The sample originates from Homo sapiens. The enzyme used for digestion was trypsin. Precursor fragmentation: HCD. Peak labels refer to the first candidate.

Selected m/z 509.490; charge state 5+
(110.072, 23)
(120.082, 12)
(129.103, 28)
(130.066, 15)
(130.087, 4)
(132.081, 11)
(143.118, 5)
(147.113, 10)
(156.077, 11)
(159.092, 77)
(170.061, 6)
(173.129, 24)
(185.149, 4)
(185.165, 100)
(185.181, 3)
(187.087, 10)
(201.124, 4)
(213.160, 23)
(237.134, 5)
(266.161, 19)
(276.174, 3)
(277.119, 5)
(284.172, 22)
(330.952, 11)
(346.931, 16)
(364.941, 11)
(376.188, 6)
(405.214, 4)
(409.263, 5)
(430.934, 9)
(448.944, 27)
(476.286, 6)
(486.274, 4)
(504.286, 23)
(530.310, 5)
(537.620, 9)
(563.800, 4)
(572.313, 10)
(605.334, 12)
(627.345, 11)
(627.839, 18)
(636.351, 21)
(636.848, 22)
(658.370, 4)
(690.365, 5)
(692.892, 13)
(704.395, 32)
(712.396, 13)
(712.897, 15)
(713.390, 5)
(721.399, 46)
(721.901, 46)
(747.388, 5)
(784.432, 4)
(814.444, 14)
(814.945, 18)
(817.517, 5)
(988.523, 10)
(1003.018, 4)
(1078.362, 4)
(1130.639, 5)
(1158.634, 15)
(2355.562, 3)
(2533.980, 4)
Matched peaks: 110.072: immonium H, 120.082: immonium F, 129.103: y1-H2O, 130.087: y1-NH3, 147.113: y1, 159.092: immonium W, 173.129: int. VT-CO, 185.165: a2, 201.124: int. VT, 213.160: b2, 237.134: int. VH, 266.161: y2-H2O, 276.174: int. KF, 277.119: int. FE, 284.172: y2, 376.188: int. FEV, 405.214: int. KFE, 476.286: int. TVKF, 504.286: int. VKFE, 530.310: y4, 563.800: y9-NH3 2+, 572.313: y9 2+, 627.345: y10-H2O 2+, 627.839: y10-NH3 2+, 636.351: y10 2+, 636.848: y10 2+ 13C, 658.370: y5, 692.892: y11 2+, 712.396: y12-H2O 2+, 712.897: y12-NH3 2+, 721.399: y12 2+, 721.901: y12 2+ 13C, 814.444: y13 2+, 814.945: y13 2+ 13C, 1130.639: b19 2+
Matches:
1) LVTVKFEVWGLQTRVEQFVHK, confident
Mods: none | Molecular formula: C120H187N31O30 | Monoisotopic mass: 2542.4060 Da | Intensity explained: 72% | Cleavages seen: 10 of 20 | Residues the ladder does not order: L1-V2, T3-V8, T13-E16, F18-V19